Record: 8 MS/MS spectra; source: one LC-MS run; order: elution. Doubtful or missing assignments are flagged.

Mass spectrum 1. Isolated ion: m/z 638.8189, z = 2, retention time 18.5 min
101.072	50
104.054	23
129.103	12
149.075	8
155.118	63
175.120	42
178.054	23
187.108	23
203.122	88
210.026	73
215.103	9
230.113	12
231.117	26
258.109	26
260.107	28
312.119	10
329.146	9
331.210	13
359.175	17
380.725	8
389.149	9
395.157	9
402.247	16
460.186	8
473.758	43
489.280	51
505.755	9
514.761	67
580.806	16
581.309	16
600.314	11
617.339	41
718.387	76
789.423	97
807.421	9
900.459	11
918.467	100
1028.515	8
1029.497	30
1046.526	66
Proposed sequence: VMQEATQSAGVR (confidence 0.99)
Backbone bonds with an ion: 9 of 11
Measured neutral mass: 1275.623 Da
What each peak is:
101.072	50 [Imm-Q]
104.054	23 [Imm-M]
129.103	12 [unknown]
149.075	8 [unknown]
155.118	63 [unknown]
175.120	42 [y1]
178.054	23 [unknown]
187.108	23 [unknown]
203.122	88 [a2]
210.026	73 [unknown]
215.103	9 [unknown]
230.113	12 [internal TQ]
231.117	26 [b2]
258.109	26 [internal QE]
260.107	28 [internal MQ]
312.119	10 [unknown]
329.146	9 [internal QEA]
331.210	13 [y3]
359.175	17 [b3]
380.725	8 [unknown]
389.149	9 [internal MQE]
395.157	9 [unknown]
402.247	16 [y4]
460.186	8 [internal MQEA]
473.758	43 [unknown]
489.280	51 [y5]
505.755	9 [unknown]
514.761	67 [y10-H2O++]
580.806	16 [unknown]
581.309	16 [unknown]
600.314	11 [y6-NH3]
617.339	41 [y6]
718.387	76 [y7]
789.423	97 [y8]
807.421	9 [unknown]
900.459	11 [y9-H2O]
918.467	100 [y9]
1028.515	8 [y10-H2O]
1029.497	30 [y10-NH3]
1046.526	66 [y10]

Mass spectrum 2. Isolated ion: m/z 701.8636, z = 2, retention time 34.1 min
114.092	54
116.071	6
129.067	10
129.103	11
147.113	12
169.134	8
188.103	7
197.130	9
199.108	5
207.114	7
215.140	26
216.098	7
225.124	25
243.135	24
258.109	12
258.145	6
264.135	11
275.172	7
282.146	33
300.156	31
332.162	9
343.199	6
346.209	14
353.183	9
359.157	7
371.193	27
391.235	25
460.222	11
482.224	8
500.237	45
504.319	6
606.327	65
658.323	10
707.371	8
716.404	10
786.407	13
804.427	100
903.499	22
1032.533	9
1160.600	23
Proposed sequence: (+42.01)-VTGAEVPTPYAQK (confidence 0.85)
Backbone bonds with an ion: 10 of 12
Measured neutral mass: 1401.713 Da
What each peak is:
114.092	54 [a1]
116.071	6 [unknown]
129.067	10 [internal GA]
129.103	11 [y1-H2O]
147.113	12 [y1]
169.134	8 [internal VP-CO]
188.103	7 [unknown]
197.130	9 [internal VP]
199.108	5 [internal PT]
207.114	7 [unknown]
215.140	26 [a2]
216.098	7 [unknown]
225.124	25 [b2-H2O]
243.135	24 [b2]
258.109	12 [internal GAE]
258.145	6 [y2-NH3]
264.135	11 [unknown]
275.172	7 [y2]
282.146	33 [b3-H2O]
300.156	31 [b3]
332.162	9 [internal PYA]
343.199	6 [a4]
346.209	14 [y3]
353.183	9 [b4-H2O]
359.157	7 [internal TGAE]
371.193	27 [b4]
391.235	25 [unknown]
460.222	11 [internal PYAQ]
482.224	8 [b5-H2O]
500.237	45 [b5]
504.319	6 [unknown]
606.327	65 [y5]
658.323	10 [internal PTPYAQ]
707.371	8 [y6]
716.404	10 [unknown]
786.407	13 [unknown]
804.427	100 [y7]
903.499	22 [y8]
1032.533	9 [y9]
1160.600	23 [y11]

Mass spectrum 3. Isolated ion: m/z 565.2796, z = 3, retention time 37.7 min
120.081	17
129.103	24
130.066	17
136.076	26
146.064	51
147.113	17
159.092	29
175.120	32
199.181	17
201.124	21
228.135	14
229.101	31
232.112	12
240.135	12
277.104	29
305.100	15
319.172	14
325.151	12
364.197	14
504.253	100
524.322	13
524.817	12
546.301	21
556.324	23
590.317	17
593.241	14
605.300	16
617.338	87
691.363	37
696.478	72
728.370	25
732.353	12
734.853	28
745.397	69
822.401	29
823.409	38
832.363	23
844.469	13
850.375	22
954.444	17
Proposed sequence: EKN(+0.98)GYWAVQIGQGSR (confidence 0.80)
Measured neutral mass: 1692.817 Da
What each peak is:
120.081	17 [unknown]
129.103	24 [unknown]
130.066	17 [unknown]
136.076	26 [Imm-Y]
146.064	51 [unknown]
147.113	17 [unknown]
159.092	29 [Imm-W]
175.120	32 [y1]
199.181	17 [unknown]
201.124	21 [unknown]
228.135	14 [internal VQ]
229.101	31 [unknown]
232.112	12 [unknown]
240.135	12 [b2-H2O]
277.104	29 [unknown]
305.100	15 [unknown]
319.172	14 [y3]
325.151	12 [unknown]
364.197	14 [y7-H2O++]
504.253	100 [y5]
524.322	13 [unknown]
524.817	12 [unknown]
546.301	21 [unknown]
556.324	23 [unknown]
590.317	17 [unknown]
593.241	14 [unknown]
605.300	16 [unknown]
617.338	87 [y6]
691.363	37 [unknown]
696.478	72 [unknown]
728.370	25 [y7-NH3]
732.353	12 [unknown]
734.853	28 [unknown]
745.397	69 [y7]
822.401	29 [unknown]
823.409	38 [unknown]
832.363	23 [b7-H2O]
844.469	13 [y8]
850.375	22 [b7]
954.444	17 [unknown]

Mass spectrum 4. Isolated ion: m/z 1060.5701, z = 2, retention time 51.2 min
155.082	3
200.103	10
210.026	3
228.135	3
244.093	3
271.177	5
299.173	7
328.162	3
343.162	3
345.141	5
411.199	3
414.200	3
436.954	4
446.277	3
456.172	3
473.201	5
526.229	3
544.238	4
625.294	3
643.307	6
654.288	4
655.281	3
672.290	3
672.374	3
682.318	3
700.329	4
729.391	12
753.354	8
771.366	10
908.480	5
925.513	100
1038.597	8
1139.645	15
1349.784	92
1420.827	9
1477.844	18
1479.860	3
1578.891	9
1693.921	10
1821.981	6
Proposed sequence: ANAVAQTLTDGGEKVYRIGR with an M+1 precursor (confidence 0.40)
Measured neutral mass: 2119.126 Da (M+1 peak)
What each peak is: no ion series assigned

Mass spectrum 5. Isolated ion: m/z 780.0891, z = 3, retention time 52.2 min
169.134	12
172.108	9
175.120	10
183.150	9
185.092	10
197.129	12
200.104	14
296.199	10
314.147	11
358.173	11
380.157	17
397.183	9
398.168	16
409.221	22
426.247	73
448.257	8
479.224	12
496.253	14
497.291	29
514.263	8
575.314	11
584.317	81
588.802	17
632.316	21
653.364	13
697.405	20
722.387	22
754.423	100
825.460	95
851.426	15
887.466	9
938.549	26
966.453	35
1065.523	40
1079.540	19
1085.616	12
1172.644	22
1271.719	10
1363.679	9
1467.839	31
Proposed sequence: QANTVN(+0.98)GGKPVVSFIAGISAPPGR (confidence 0.65)
Measured neutral mass: 2337.245 Da
What each peak is:
169.134	12 [internal PV-CO]
172.108	9 [a2]
175.120	10 [y1]
183.150	9 [unknown]
185.092	10 [unknown]
197.129	12 [internal PV]
200.104	14 [b2]
296.199	10 [internal PVV]
314.147	11 [b3]
358.173	11 [internal N(+0.98)GGK]
380.157	17 [unknown]
397.183	9 [b4-H2O]
398.168	16 [b4-NH3]
409.221	22 [y4-NH3]
426.247	73 [y4]
448.257	8 [unknown]
479.224	12 [unknown]
496.253	14 [b5-H2O]
497.291	29 [y5]
514.263	8 [b5]
575.314	11 [unknown]
584.317	81 [y6]
588.802	17 [unknown]
632.316	21 [unknown]
653.364	13 [unknown]
697.405	20 [y7]
722.387	22 [unknown]
754.423	100 [y8]
825.460	95 [y9]
851.426	15 [unknown]
887.466	9 [unknown]
938.549	26 [y10]
966.453	35 [unknown]
1065.523	40 [unknown]
1079.540	19 [unknown]
1085.616	12 [y11]
1172.644	22 [y12]
1271.719	10 [y13]
1363.679	9 [unknown]
1467.839	31 [y15]

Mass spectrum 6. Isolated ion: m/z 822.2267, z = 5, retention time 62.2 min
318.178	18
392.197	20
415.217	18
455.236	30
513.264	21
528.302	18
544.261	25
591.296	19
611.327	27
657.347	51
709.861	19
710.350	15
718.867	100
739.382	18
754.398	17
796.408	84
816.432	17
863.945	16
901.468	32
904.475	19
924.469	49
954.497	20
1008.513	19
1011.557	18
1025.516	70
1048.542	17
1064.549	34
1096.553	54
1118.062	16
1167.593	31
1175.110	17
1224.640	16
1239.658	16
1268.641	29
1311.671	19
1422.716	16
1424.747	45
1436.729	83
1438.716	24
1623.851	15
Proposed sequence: IIETAEPFFAQGQEVVLIAHSYGGIPATAATQGQGVHE(+14.02)R (confidence 0.85)
Backbone bonds with an ion: 19 of 38
Measured neutral mass: 4106.097 Da
What each peak is:
318.178	18 [y2]
392.197	20 [internal PFF]
415.217	18 [internal IETA]
455.236	30 [y3]
513.264	21 [y9++]
528.302	18 [b5]
544.261	25 [unknown]
591.296	19 [internal PFFAQ]
611.327	27 [y5]
657.347	51 [b6]
709.861	19 [y14-H2O++]
710.350	15 [y14-NH3++]
718.867	100 [y14++]
739.382	18 [y6]
754.398	17 [b7]
796.408	84 [y7]
816.432	17 [y24+++]
863.945	16 [unknown]
901.468	32 [b8]
904.475	19 [unknown]
924.469	49 [y8]
954.497	20 [unknown]
1008.513	19 [unknown]
1011.557	18 [unknown]
1025.516	70 [y9]
1048.542	17 [b9]
1064.549	34 [unknown]
1096.553	54 [y10]
1118.062	16 [y22++]
1167.593	31 [y11]
1175.110	17 [unknown]
1224.640	16 [unknown]
1239.658	16 [unknown]
1268.641	29 [y12]
1311.671	19 [b38+++]
1422.716	16 [unknown]
1424.747	45 [unknown]
1436.729	83 [y14]
1438.716	24 [unknown]
1623.851	15 [unknown]

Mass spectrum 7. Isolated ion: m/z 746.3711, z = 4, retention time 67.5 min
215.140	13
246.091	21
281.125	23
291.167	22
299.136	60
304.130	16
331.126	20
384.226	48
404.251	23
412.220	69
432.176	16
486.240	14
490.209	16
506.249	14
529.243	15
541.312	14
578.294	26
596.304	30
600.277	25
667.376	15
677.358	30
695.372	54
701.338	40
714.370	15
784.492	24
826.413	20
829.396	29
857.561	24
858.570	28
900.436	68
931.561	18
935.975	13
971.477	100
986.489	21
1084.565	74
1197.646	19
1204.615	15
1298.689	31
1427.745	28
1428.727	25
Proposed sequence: PSNLPSVMNATSQDIETLLAAQC(+57.02)HLGSK (confidence 0.99)
Backbone bonds with an ion: 18 of 27
Measured neutral mass: 2981.455 Da
Cleavage: one end was not made by the enzyme
What each peak is:
215.140	13 [internal TL]
246.091	21 [internal MN]
281.125	23 [b3-H2O]
291.167	22 [y3]
299.136	60 [b3]
304.130	16 [unknown]
331.126	20 [internal SQD]
384.226	48 [a4]
404.251	23 [y4]
412.220	69 [b4]
432.176	16 [internal TSQD]
486.240	14 [y9++]
490.209	16 [unknown]
506.249	14 [unknown]
529.243	15 [internal PSVMN]
541.312	14 [y5]
578.294	26 [b6-H2O]
596.304	30 [b6]
600.277	25 [internal PSVMNA]
667.376	15 [a7]
677.358	30 [b7-H2O]
695.372	54 [b7]
701.338	40 [y6]
714.370	15 [y13++]
784.492	24 [unknown]
826.413	20 [b8]
829.396	29 [y7]
857.561	24 [unknown]
858.570	28 [unknown]
900.436	68 [y8]
931.561	18 [unknown]
935.975	13 [y17++]
971.477	100 [y9]
986.489	21 [y18++]
1084.565	74 [y10]
1197.646	19 [y11]
1204.615	15 [unknown]
1298.689	31 [y12]
1427.745	28 [y13]
1428.727	25 [unknown]

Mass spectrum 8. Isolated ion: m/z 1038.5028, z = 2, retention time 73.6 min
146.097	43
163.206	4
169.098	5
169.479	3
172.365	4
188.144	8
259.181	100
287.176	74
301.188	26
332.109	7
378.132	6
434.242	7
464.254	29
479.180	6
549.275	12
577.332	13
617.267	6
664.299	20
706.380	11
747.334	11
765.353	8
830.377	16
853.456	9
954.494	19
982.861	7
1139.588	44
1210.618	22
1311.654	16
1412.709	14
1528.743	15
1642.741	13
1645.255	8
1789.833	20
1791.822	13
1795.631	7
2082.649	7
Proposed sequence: (+26.02)-IFFDDTTAGQTFELYGPK (confidence 0.85)
Backbone bonds with an ion: 13 of 17
Measured neutral mass: 2074.991 Da
What each peak is:
146.097	43 [unknown]
163.206	4 [unknown]
169.098	5 [unknown]
169.479	3 [unknown]
172.365	4 [unknown]
188.144	8 [unknown]
259.181	100 [a2]
287.176	74 [b2]
301.188	26 [y3]
332.109	7 [internal DDT]
378.132	6 [internal FDD]
434.242	7 [b3]
464.254	29 [y4]
479.180	6 [internal FDDT]
549.275	12 [b4]
577.332	13 [y5]
617.267	6 [unknown]
664.299	20 [b5]
706.380	11 [y6]
747.334	11 [b6-H2O]
765.353	8 [b6]
830.377	16 [unknown]
853.456	9 [y7]
954.494	19 [y8]
982.861	7 [unknown]
1139.588	44 [y10]
1210.618	22 [y11]
1311.654	16 [y12]
1412.709	14 [y13]
1528.743	15 [unknown]
1642.741	13 [y15]
1645.255	8 [unknown]
1789.833	20 [y16]
1791.822	13 [unknown]
1795.631	7 [unknown]
2082.649	7 [unknown]

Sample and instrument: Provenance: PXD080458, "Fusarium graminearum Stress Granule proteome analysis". The material is from Fusarium graminearum. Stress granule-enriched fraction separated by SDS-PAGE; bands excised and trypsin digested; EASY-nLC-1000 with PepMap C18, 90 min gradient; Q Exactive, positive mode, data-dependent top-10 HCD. Conditions of this sample: extract: stress granule-enriched fraction. Peptides were generated by digestion with trypsin. Tandem mass spectra were obtained on Q Exactive.